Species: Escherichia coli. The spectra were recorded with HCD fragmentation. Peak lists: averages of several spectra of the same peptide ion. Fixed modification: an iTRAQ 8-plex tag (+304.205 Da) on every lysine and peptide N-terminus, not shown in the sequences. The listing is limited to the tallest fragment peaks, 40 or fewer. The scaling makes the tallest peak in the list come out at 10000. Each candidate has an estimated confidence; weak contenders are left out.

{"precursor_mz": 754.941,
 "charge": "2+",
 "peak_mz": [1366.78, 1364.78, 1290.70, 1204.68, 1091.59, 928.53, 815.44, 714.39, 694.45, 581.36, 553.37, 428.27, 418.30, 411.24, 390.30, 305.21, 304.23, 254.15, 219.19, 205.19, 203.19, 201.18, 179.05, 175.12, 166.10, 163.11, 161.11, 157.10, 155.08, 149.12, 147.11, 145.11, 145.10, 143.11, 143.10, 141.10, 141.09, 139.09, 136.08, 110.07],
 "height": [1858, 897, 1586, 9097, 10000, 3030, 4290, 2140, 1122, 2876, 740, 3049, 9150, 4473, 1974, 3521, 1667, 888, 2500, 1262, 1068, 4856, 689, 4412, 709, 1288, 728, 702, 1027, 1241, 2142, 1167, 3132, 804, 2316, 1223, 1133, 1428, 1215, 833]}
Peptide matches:
  IYITGTQPGVR, probability 0.99
Modifications: only the fixed ones
Molecular formula: C61[13C]7H113N18[15N]O19
Calculated mass: 1507.8665 Da
Backbone bonds with an ion: 6 of 10
Explained peaks:
| m/z | ion |
|---|---|
| 175.12 | y1 |
| 428.27 | y4 |
| 714.39 | y7 |
| 815.44 | y8 |
| 928.53 | y9 |
| 1091.59 | y10 |
| 418.30 | b1 |
| 581.36 | b2 |
| 694.45 | b3 |
| 411.24 | y4-NH3 |
| 390.30 | a1 |
| 553.37 | a2 |
| 155.08 | internal-PG |
| 157.10 | internal-GV |
| 254.15 | internal-PGV |
| 136.08 | Y immonium |
| 305.21 | intact tag |